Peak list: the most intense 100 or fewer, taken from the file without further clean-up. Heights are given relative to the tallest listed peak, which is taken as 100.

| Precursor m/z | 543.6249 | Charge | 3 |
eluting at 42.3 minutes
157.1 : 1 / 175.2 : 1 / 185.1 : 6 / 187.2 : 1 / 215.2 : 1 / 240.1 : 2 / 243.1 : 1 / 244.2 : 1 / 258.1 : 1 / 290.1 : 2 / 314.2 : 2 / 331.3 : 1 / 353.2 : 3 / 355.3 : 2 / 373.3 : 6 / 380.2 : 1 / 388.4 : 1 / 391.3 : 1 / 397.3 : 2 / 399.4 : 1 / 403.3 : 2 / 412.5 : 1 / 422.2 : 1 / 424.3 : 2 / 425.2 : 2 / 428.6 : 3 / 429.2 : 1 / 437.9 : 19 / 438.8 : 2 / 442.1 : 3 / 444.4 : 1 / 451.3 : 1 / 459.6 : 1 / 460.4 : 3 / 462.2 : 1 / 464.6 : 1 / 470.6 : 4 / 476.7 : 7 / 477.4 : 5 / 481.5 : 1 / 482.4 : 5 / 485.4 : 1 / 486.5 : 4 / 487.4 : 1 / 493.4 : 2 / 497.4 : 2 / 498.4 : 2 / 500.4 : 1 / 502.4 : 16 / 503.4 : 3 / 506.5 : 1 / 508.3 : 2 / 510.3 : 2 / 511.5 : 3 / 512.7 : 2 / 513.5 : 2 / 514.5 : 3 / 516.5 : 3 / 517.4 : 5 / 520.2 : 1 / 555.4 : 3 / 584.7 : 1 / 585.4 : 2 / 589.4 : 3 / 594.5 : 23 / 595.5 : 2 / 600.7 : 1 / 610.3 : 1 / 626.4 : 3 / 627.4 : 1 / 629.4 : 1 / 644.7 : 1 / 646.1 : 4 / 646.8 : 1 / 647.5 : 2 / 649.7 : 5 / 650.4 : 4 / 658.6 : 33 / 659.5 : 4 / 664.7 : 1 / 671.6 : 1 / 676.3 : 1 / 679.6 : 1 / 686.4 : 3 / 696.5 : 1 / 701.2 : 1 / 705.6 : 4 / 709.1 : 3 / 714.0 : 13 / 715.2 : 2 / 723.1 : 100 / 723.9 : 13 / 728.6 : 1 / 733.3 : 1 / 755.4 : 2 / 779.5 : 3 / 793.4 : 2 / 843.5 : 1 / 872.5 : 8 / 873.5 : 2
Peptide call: ALEQLAEERETLAR (prob. 0.99)
Modifications: none
Theoretical neutral mass: 1627.8529 Da
Precursor mass error: -0.0 ppm
Intensity explained: 54%
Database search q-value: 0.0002
Observed mass: 1627.853 Da
Fragment matches:
m/z 460.4: y4
m/z 589.4: y5
m/z 437.9: y7++
m/z 502.4: y8++
m/z 594.5: y10++
m/z 658.6: y11++
m/z 723.1: y12++
m/z 779.5: y13++
m/z 185.1: b2
m/z 314.2: b3
m/z 555.4: b5
m/z 626.4: b6
m/z 714.0: y12-H2O++
m/z 424.3: b4-H2O
m/z 627.4: b6 13C

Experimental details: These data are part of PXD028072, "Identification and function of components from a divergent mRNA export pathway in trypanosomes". Material from Trypanosoma cruzi Dm28c was analysed. Recorded for this sample: strain: Dm28c; genotype: wild type. Proteolysis: trypsin. MS instrument: LTQ Orbitrap XL ETD. MS2 resolution: low (0.5 m/z tolerance).